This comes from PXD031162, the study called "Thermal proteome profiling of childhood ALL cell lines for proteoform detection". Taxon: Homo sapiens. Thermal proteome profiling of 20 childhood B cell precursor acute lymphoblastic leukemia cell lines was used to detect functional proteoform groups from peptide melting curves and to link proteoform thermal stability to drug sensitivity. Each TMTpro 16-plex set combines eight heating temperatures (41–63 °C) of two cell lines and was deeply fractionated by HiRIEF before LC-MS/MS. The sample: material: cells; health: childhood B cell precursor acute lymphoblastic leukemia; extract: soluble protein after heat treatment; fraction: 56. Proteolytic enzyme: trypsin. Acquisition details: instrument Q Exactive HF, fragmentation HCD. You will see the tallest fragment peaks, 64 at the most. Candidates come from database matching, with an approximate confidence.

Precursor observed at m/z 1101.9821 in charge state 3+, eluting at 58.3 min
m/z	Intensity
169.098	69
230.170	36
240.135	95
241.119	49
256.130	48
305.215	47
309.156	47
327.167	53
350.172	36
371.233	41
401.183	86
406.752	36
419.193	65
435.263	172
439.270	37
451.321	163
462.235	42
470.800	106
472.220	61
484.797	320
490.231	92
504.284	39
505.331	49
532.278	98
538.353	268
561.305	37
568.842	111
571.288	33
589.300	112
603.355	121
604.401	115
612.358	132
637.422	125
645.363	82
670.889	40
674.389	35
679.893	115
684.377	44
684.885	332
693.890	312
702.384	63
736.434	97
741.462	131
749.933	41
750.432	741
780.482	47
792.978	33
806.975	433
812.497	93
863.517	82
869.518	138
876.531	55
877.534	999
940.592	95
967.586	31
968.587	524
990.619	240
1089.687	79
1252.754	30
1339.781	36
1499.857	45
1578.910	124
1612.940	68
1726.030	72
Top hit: (tmtpro)-SLVHAGVPASYLLIPAASYVLPE(me)VSK(tmtpro)
Probability correct: 0.90
Formula: C143[13C]14H253N31[15N]4O41
Monoisotopic mass: 3302.9139 Da
Precursor mass error: +3.2 ppm
Explained intensity: 87%
Bond coverage: 21 of 25
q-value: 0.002
Protein: Translation initiation factor eIF2B subunit delta (EIF2B4, Q9UI10)
Stretches of unproven order: S1-L2, P8-A9, P15-A17
Peak assignments: 877.534: y5; 750.432: b12(2+); 968.587: b7; 806.975: b13(2+); 684.885: b11-18(2+); 484.797: b7(2+); 693.890: b11(2+); 538.353: y2; 990.619: y6; 435.263: b6(2+); 451.321: y1; 869.518: b6; 612.358: b10(2+); 741.462: b4; 637.422: y3; 1578.910: y12; 603.355: b10-18(2+); 604.401: b3; 589.300: PAASYV internal; 568.842: b9(2+); 532.278: PASYL internal; 240.135: PAA internal; 940.592: a7; 812.497: b5; 490.231: PAASY internal; 645.363: PASYLL internal; 863.517: b14(2+); 1089.687: y7; 1726.030: b14; 169.098: PA internal; 1612.940: b13; 419.193: PASY internal; 327.167: PAAS internal; 505.331: b2; 241.119: PE(me) internal; 256.130: PAS internal; 305.215: whole tag; 780.482: y4; 1499.857: b12; 371.233: b4(2+); 439.270: y5(2+); 406.752: b5(2+); 1339.781: y9; 350.172: SYV internal; 1252.754: y8